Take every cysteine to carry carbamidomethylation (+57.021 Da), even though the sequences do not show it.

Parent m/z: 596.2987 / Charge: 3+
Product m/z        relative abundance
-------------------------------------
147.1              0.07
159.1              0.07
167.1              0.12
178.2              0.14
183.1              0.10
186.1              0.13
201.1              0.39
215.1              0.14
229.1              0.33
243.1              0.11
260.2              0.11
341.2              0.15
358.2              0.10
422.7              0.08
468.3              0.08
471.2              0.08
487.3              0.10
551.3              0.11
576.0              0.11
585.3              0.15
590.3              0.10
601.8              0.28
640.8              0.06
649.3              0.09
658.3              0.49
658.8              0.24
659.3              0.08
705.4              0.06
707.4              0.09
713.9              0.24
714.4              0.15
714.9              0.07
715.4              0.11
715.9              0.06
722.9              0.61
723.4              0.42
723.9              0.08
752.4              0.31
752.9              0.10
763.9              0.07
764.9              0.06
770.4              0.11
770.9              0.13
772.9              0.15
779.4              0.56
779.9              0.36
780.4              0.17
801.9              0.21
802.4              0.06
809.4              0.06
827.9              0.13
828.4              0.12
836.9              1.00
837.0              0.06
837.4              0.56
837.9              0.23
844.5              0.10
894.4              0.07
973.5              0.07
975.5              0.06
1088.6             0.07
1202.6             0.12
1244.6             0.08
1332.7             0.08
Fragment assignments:
| m/z | ion |
|---|---|
| 147.1 | y1 |
| 201.1 | a2 |
| 229.1 | b2 |
| 243.1 | y2-NH3 |
| 260.2 | y2 |
| 422.7 | y7(2+) |
| 590.3 | prec-H2O(3+) |
| 707.4 | b11(2+) |
| 763.9 | b12(2+) |
| 770.4 | y12-H2O(2+) |
| 779.4 | y12(2+) |
| 827.9 | y13-H2O(2+) |
| 836.9 | y13(2+) |
| 844.5 | y7 |
Peptide call: IDNENIY[Phospho]PNIFLIK via the M+1 peak [45%] or IDNEN[Deamidated]IY[Phospho]PNIFLIK [25%] or IDNENIY[Phospho]PN[Deamidated]IFLIK [10%] or IDN[Deamidated]ENIY[Phospho]PNIFLIK [5%]
Measured neutral mass: 1785.874 Da (M+1 peak)

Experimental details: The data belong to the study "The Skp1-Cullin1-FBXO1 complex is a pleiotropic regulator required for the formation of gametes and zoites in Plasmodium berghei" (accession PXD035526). The sample derives from Plasmodium berghei anka. Conditions of this sample: strain: ANKA; extract: anti-HA co-immunoprecipitation. MS2 resolution: low (0.5 m/z tolerance).